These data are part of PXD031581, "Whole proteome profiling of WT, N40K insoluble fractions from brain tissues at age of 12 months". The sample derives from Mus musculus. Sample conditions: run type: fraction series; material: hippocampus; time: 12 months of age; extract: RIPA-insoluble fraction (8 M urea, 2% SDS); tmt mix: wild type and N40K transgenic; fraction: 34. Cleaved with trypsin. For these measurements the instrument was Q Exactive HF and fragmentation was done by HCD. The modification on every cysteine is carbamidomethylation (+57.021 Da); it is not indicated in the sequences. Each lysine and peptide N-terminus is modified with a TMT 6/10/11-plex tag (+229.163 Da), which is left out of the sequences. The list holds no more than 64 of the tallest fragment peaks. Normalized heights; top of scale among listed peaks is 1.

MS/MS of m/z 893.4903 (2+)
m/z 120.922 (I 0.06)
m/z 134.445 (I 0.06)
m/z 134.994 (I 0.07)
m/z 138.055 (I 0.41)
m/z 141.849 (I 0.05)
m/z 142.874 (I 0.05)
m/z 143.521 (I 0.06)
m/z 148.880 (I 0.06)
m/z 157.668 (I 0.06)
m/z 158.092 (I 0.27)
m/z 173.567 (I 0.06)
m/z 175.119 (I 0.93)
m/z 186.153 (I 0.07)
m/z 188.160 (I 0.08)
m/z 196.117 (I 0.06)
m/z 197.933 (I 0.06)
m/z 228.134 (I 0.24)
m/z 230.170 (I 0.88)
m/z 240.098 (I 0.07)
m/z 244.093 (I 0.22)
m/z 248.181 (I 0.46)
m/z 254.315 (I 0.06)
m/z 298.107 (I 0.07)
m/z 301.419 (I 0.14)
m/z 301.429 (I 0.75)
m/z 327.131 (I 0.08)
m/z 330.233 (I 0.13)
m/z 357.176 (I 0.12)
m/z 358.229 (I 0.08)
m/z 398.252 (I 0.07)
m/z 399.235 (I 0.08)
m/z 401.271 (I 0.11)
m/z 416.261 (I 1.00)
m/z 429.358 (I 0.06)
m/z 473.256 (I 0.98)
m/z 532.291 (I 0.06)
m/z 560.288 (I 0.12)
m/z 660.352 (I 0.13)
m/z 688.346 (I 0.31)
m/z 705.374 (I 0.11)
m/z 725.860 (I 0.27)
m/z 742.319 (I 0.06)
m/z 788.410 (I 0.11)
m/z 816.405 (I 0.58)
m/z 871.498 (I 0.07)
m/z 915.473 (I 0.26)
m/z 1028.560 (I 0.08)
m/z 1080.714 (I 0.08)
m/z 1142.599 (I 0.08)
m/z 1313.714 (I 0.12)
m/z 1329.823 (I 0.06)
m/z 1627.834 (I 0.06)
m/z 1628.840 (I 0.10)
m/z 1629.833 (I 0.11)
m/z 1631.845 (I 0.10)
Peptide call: GADSQQVINIDQLR
Match confidence: high, 99%
Elemental formula: C72[13C]4H129N22[15N]O26
Mass error: +4.3 ppm
Explained intensity: 64%
Bonds covered: 10 of 13
Protein: Glutamyl-tRNA(Gln) amidotransferase subunit B, mitochondrial (Gatb, Q99JT1)
Protein positions: 357-370
Taxon: Mus musculus
Residues whose order the peaks leave open: G1-A2, I10-D11, Q12-L13
Matched peaks: {"158.092": "y1-NH3", "175.119": "y1", "228.134": "int. QV", "230.170": "whole tag", "244.093": "int. DQ", "330.233": "a2", "357.176": "int. IDQ", "358.229": "b2", "398.252": "y3-H2O", "399.235": "y3-NH3", "416.261": "y3", "473.256": "b3", "532.291": "a4", "560.288": "b4", "660.352": "a5", "688.346": "b5", "788.410": "a6", "816.405": "b6", "871.498": "y7", "915.473": "b7", "1028.560": "b8", "1142.599": "b9", "1313.714": "y11"}